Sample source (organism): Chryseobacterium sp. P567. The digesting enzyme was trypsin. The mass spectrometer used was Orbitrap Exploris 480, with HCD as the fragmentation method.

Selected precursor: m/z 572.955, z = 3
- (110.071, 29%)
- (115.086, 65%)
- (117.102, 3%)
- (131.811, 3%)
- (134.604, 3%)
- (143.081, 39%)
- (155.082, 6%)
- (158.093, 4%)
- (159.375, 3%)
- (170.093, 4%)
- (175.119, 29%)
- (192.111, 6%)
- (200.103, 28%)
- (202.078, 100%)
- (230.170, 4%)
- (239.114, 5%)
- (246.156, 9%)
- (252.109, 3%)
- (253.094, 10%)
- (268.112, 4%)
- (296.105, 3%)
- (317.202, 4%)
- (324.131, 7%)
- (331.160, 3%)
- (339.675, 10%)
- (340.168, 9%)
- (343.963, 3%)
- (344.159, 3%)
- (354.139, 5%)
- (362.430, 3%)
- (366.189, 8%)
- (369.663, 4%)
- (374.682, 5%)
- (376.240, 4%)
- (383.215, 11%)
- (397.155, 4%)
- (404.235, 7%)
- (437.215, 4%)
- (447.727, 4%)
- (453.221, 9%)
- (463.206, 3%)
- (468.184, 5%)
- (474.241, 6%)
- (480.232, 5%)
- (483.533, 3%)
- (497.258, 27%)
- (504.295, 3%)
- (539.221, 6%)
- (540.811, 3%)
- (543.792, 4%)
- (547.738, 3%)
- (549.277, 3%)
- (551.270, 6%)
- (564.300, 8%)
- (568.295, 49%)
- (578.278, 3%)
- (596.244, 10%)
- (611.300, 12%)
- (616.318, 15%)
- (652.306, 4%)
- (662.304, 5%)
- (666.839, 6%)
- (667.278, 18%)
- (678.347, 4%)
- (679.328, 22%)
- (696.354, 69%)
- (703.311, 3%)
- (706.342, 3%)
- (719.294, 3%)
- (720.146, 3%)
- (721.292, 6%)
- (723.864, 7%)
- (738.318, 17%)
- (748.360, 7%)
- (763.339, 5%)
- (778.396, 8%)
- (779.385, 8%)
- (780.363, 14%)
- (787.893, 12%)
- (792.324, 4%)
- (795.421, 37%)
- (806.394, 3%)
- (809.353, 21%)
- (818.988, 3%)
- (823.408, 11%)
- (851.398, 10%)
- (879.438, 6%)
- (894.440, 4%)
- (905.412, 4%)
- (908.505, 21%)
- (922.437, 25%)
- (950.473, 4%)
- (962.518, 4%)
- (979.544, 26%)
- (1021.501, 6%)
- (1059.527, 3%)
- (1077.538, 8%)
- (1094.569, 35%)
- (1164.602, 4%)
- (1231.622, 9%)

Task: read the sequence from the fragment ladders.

From precursor m/z 572.955 and charge 3+, the neutral mass comes to 1715.843 Da.

The y-ion series, read from the C-terminus, with a start of 19.018 (water plus a proton):
y1 175.119: +156.101 = R
y2 246.156: +71.037 = A
y3 383.215: +137.059 = H
y4 497.258: +114.043 = N
y5 568.295: +71.037 = A
y6 696.354: +128.059 = Q
y7 795.421: +99.067 = V
y8 908.505: +113.084 = L/I
y9 979.544: +71.039 = A
y10 1094.569: +115.025 = D
y11 1231.622: +137.053 = H
Gap from the last y ion to MH+: 485.23 = a gap (residues unknown)

b series from the N-terminal end, starting value H+ (1.007):
b2 143.081: +142.074 = perhaps A + A
b3 200.103: +57.022 = G
b(n) 738.318: +538.215 = a gap (residues unknown)
b(n) 809.353: +71.035 = A
b(n) 922.437: +113.084 = L/I
b(n) 1021.501: +99.064 = V

From b 200.103, y 1231.622 and the neutral mass: 286.13 = a gap (residues unknown)

Combined: {142.074}G{286.13}HDALVQANHAR. These steps give only the mass of each gap. Any L could be I.

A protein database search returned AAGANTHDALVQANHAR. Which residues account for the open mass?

- AA: calculated 142.074, observed 142.074
- ANT: calculated 286.128, observed 286.13
The whole peptide comes to 1715.845 Da, against 1715.843 measured.

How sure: very strong, 99%
Ions assigned: 110.07 = H immonium | 115.09 = a2 | 143.08 = b2 | 158.09 = y1-NH3 | 175.12 = y1 | 192.11 = y3^2 | 200.10 = b3 | 239.11 = internal-TH | 246.16 = y2 | 252.11 = internal-NH | 253.09 = internal-HD | 324.13 = internal-HDA | 340.17 = y6-NH3^2 | 344.16 = internal-GANT | 354.14 = internal-THD | 366.19 = y3-NH3 | 369.66 = b8^2 | 383.22 = y3 | 437.22 = internal-HDAL | 468.18 = internal-NTHD | 480.23 = y4-NH3 | 497.26 = y4 | 549.28 = y16^3 | 551.27 = y5-NH3 | 568.30 = y5 | 616.32 = y11^2 | 666.84 = y12^2 | 679.33 = y6-NH3 | 696.35 = y6 | 721.29 = b8-NH3 | 723.86 = y13^2 | 738.32 = b8 | 778.40 = y7-NH3 | 779.39 = y15-NH3^2 | 787.89 = y15^2 | 792.32 = b9-NH3 | 795.42 = y7 | 809.35 = b9 | 823.41 = y16^2 | 894.44 = a10 | 905.41 = b10-NH3 | 908.51 = y8 | 922.44 = b10 | 962.52 = y9-NH3 | 979.54 = y9 | 1021.50 = b11 | 1077.54 = y10-NH3 | 1094.57 = y10 | 1231.62 = y11